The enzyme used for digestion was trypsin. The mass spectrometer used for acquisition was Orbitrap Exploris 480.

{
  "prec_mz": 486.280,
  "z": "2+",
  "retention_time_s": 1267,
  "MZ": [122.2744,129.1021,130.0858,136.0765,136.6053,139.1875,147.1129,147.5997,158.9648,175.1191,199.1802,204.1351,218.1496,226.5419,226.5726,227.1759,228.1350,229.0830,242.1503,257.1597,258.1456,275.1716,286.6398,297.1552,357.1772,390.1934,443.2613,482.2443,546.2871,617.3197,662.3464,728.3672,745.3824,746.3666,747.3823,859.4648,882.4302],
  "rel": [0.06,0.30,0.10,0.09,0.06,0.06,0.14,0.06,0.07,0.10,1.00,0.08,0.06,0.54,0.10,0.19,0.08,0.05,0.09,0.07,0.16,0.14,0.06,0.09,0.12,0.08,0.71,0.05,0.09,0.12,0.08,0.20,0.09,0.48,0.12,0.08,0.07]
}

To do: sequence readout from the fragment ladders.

Precursor (2+) at m/z 486.280: neutral mass 970.545 Da.

For the y series, read from the C-terminus and start from water plus a proton (19.018):
y1 147.1129: +128.0951 = K
y2 275.1716: +128.0587 = Q
y3 390.1934: +115.0218 = D
y? 546.2871: +156.0937 = possibly R, or G + V (order not shown)
y? 617.3197: +71.0326 = A
y? 745.3824: +128.0627 = Q
Interval from the last y ion to the full peptide (MH+): 226.17 = a mass that would fit L/I + L/I

Together the steps give {226.17}QA{156.0937}DQK, with each open stretch written as its mass.

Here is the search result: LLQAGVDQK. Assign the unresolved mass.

Gap 226.17 -> LL (226.168)
Gap 156.0937 -> GV (156.090)
Its calculated mass is 970.545 Da, and the precursor gives 970.545.

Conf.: 99%
Matched peaks:
  129.1021 y(1)-H2O
  130.0858 y(1)-NH3
  147.1129 y(1)
  199.1802 a(2)
  227.1759 b(2)
  228.1350 internal AGV
  257.1597 y(2)-H2O
  258.1456 y(2)-NH3
  275.1716 y(2)
  390.1934 y(3)
  546.2871 y(5)
  617.3197 y(6)
  728.3672 y(7)-NH3
  745.3824 y(7)